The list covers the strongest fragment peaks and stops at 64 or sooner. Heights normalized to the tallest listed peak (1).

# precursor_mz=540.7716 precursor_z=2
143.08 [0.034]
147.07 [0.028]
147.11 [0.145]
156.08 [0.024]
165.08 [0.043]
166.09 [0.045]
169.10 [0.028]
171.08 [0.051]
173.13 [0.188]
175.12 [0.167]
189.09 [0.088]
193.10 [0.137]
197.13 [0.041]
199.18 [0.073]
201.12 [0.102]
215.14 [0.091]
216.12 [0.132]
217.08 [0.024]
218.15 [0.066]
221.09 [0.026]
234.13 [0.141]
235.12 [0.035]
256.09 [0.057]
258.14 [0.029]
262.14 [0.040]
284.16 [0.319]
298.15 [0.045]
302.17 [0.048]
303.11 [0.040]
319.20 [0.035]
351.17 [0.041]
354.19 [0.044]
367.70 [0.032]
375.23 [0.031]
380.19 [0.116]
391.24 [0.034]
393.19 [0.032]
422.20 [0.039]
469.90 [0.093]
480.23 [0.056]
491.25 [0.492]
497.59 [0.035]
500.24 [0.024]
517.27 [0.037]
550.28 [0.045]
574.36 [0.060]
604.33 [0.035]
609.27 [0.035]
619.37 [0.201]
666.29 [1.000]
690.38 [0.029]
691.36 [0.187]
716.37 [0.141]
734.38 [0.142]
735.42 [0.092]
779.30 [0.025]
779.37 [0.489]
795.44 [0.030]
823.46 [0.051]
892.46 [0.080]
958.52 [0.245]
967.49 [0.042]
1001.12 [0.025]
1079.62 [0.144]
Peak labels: b2-H2O at 171.08; y1 at 175.12; b2 at 189.09; b3-H2O at 284.16; b3 at 302.17; y3 at 393.19; y4 at 480.23; y5 at 609.27; y6 at 666.29; y7 at 779.37; y8 at 892.46
Best candidate: STIIGESMSR
P(correct): 99%
PTMs: none
Chemical formula: C43H77N13O17S
Mass error: +0.5 ppm
Backbone bonds with an ion: 7 of 9
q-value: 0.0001
Protein match: Arginine--tRNA ligase, cytoplasmic (Rars1, Q9D0I9)
Taxon: Mus musculus
Residues the ladder does not order: S1-T2, M8-S9

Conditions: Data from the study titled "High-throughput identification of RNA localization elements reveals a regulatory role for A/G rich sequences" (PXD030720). Species of origin: Mus musculus. Recorded for this sample: material: RNA pull-down eluate from differentiated neuronal cell lysate; extract: desthiobiotinylated RNA affinity purification. Proteins were proteolysed with trypsin. Spectrometer: Q Exactive HF. Note that fragments of known charge are reported as if singly charged.